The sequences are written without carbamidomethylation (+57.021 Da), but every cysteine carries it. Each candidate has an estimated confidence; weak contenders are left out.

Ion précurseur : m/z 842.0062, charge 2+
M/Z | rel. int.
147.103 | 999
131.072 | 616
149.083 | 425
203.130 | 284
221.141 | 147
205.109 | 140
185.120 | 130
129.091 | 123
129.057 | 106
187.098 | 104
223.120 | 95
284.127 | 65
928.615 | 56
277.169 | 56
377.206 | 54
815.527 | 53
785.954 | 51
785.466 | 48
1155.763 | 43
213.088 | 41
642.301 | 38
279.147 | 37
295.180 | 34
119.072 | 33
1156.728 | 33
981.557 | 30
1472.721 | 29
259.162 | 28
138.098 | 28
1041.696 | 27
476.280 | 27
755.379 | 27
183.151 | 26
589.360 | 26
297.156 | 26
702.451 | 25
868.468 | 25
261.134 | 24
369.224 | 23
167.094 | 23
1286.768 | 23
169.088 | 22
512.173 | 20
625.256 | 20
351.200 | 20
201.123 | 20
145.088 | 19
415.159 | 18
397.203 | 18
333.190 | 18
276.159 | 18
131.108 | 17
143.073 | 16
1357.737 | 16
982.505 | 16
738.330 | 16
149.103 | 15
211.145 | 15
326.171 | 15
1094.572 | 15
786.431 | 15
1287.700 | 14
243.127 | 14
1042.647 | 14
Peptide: IPDAMNLILLLVTEK
Confidence: fairly confident, 90%
Also possible: none close
Mods: none; Elemental formula: C77H135N17O22S; Mass error: +17.2 ppm; Intensity explained: 13%; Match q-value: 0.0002; Protein: Leucine-rich PPR motif-containing protein, mitochondrial (LRPPRC, P42704); Species: Homo sapiens; Precursor neutral mass: 1681.998 Da
Annotated peaks:
a2: 183.151
b2: 211.145
y2: 276.159
b3: 326.171
y3: 377.206
b4: 397.203
y4: 476.280
y5: 589.360
b6-NH3: 625.256
b6: 642.301
y6: 702.451
b7: 755.379
y14++: 785.466
y7: 815.527
b8: 868.468
y8: 928.615
b9: 981.557
y9: 1041.696
y10: 1155.763
y11: 1286.768

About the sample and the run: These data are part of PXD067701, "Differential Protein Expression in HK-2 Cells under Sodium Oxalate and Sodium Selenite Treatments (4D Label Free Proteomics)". Sample: Homo sapiens. Conditions of this sample: strain: HK-2; material: cells; treatment: sodium oxalate. Proteolysis: trypsin. Note that the data were acquired on Q Exactive with HCD fragmentation.